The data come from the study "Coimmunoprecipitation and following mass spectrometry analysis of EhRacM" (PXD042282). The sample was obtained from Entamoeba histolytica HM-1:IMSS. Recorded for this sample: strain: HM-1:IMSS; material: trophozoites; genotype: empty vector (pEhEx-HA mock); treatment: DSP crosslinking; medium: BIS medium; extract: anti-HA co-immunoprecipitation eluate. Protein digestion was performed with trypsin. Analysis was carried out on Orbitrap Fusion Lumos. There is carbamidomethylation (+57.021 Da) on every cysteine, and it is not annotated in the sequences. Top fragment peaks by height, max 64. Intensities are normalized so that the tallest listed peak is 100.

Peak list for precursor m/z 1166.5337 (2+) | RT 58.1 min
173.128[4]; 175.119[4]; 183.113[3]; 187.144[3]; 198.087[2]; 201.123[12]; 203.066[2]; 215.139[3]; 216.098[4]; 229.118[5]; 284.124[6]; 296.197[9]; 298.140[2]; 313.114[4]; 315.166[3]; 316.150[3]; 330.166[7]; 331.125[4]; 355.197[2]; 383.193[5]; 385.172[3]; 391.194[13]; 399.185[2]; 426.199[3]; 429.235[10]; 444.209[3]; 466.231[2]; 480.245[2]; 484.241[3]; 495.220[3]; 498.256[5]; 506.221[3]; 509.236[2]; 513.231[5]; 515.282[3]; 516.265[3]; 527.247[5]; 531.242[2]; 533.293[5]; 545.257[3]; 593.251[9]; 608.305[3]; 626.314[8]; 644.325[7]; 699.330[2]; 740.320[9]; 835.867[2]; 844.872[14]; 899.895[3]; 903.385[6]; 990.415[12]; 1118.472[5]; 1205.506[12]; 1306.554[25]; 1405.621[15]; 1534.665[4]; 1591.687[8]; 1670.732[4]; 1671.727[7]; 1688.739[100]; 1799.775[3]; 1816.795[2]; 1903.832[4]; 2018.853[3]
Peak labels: {"y1+ +R": 175.119, "y3+ +SE": 391.194, "y4+ +D": 506.221, "y5+ +S": 593.251, "y6+ +F": 740.320, "y7+ +Y": 903.385, "y8+ +S": 990.415, "y9+ +Q": 1118.472, "y10+ +S": 1205.506, "y11+ +T": 1306.554, "y12+ +V": 1405.621, "y13+ +E": 1534.665, "y14+ +G": 1591.687, "y15+ +P": 1688.739, "y15++": 844.872, "y16+ +Q": 1816.795, "y17+ +S": 1903.832, "y18+ +D": 2018.853, "b2+ +VT": 201.123, "b4+ +ID": 429.235, "b5+ +S": 516.265, "b6+ +Q": 644.325, "y15-H2O+": 1670.732, "y15-NH3+": 1671.727, "y15-H2O++": 835.867, "y16-NH3+": 1799.775, "y16-H2O++": 899.895, "b2-H2O+": 183.113, "b3-H2O+": 296.197, "b5-H2O+": 498.256, "b6-H2O+": 626.314, "a2+": 173.128, "TI-CO internal": 187.144, "SQ-H2O internal": 198.087, "DS internal": 203.066, "TI internal": 215.139, "SQ internal": 216.098, "ID internal": 229.118, "PGE internal": 284.124, "IDS-H2O internal": 298.140, "DSQ-H2O internal": 313.114, "IDS internal": 316.150, "TID internal": 330.166, "DSQ internal": 331.125, "PGEV internal": 383.193, "IDSQ internal": 444.209, "PGEVT internal": 484.241}
Match: VTIDSQPGEVTSQSYFSDSER (near certain, 99%)
Modified residues: none
Explained intensity: 89%
Backbone bonds with an ion: 18 of 20
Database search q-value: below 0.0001
Source protein: Antigenic protein P1 (EHI_015380, P20302)
Residues: 1057-1077
Protein's organism: Entamoeba histolytica